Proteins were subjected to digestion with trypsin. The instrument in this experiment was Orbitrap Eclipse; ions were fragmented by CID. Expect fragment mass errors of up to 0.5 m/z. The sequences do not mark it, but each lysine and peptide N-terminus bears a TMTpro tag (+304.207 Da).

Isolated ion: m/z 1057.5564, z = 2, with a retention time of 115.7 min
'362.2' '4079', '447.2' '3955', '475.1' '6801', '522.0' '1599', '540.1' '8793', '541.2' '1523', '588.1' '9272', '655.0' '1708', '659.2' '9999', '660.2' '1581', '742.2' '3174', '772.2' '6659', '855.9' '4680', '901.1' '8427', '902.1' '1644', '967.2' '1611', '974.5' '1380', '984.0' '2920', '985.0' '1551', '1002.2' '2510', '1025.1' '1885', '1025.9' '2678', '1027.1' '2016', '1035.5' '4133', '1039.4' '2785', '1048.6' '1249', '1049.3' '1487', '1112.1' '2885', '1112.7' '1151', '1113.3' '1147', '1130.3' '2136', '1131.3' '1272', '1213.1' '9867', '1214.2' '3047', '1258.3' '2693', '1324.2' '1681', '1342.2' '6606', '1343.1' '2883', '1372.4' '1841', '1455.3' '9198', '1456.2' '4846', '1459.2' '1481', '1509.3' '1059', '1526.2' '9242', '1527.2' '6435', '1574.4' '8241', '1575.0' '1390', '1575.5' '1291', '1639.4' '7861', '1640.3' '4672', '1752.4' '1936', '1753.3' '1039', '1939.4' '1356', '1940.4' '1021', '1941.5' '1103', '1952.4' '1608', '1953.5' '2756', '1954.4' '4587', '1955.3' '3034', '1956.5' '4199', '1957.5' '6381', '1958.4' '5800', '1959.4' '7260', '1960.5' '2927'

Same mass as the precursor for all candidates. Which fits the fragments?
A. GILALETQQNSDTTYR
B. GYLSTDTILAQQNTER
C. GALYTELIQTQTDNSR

Best fit: A

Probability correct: 99%
What each peak is:
362.2: b1
447.2: a2
475.1: b2
522.0: y4-18
540.1: y4
541.2: y4+i
588.1: b3
655.0: y5
659.2: b4
660.2: b4+i
742.2: y6
772.2: b5
855.9: y7
901.1: b6
902.1: b6+i
967.2: y8-17
974.5: a7
984.0: y8
985.0: y8+i
1002.2: b7
1048.6: parent-18(2+)
1112.1: y9
1130.3: b8
1131.3: b8+i
1213.1: y10
1214.2: y10+i
1258.3: b9
1324.2: y11-18
1342.2: y11
1343.1: y11+i
1372.4: b10
1455.3: y12
1456.2: y12+i
1509.3: y13-17
1574.4: b12
1639.4: y14
1640.3: y14+i